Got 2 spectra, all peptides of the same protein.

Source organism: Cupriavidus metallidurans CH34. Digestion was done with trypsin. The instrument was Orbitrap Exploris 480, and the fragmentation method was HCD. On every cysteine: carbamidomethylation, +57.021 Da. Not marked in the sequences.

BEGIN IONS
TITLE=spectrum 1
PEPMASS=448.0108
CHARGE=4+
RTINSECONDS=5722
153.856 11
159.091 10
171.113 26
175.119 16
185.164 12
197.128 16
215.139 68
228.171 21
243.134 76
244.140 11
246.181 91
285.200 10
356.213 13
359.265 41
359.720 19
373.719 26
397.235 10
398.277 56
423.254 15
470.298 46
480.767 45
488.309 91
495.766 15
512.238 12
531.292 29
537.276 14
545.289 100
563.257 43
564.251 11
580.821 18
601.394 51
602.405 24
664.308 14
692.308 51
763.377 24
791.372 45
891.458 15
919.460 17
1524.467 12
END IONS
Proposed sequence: GIKVPNHVDEVLEIVK
Estimated confidence: 0.99
Fragment annotation: 246.181 (y2); 359.265 (y3); 488.309 (y4); 601.394 (y5); 171.113 (b2); 398.277 (b4); 373.719 (b7²⁺); 423.254 (b8²⁺); 480.767 (b9²⁺); 545.289 (b10²⁺); 228.171 (y2-H2O); 470.298 (y4-H2O); 197.128 (VP internal); 215.139 (LE-CO internal); 243.134 (LE internal); 563.257 (PNHVD internal)

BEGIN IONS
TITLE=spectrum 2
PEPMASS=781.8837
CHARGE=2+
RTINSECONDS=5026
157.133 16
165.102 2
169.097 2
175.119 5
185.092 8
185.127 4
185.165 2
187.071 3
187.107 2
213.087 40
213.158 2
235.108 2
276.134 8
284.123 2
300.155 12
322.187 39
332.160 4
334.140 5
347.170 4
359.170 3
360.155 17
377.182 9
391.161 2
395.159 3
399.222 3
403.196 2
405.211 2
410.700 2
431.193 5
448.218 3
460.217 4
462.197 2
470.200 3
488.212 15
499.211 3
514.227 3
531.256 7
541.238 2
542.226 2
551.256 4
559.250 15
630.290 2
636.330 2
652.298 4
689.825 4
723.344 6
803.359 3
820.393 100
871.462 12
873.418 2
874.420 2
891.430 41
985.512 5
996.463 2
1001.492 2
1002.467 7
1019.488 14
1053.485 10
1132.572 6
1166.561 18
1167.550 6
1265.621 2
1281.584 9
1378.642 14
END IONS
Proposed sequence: AIPDFQAPATGGDFR
Estimated confidence: 0.99
Fragment annotation: 175.119 (y1); 322.187 (y2); 551.256 (y5); 652.298 (y6); 723.344 (y7); 820.393 (y8); 410.700 (y8²⁺); 891.430 (y9); 1019.488 (y10); 1166.561 (y11); 1281.584 (y12); 1378.642 (y13); 689.825 (y13²⁺); 185.127 (b2); 873.418 (y9-H2O); 1002.467 (y10-NH3); 157.133 (a2); 169.097 (AP internal); 185.092 (PD-CO internal); 213.087 (PD internal); 276.134 (FQ internal); 347.170 (FQA internal); 360.155 (PDF internal); 391.161 (DFQ internal); 462.197 (DFQA internal); 488.212 (PDFQ internal); 499.211 (PATGGD internal); 559.250 (PDFQA internal); 874.420 (y9-H2O iso1)

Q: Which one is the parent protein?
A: thioredoxin-dependent peroxiredoxin (bcp, Q1LLX8).

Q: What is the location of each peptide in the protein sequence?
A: AIPDFQAPATGGDFR (8-22), GIKVPNHVDEVLEIVK (136-151).

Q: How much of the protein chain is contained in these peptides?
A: The protein has 153 residues and they cover 31 of them (20%).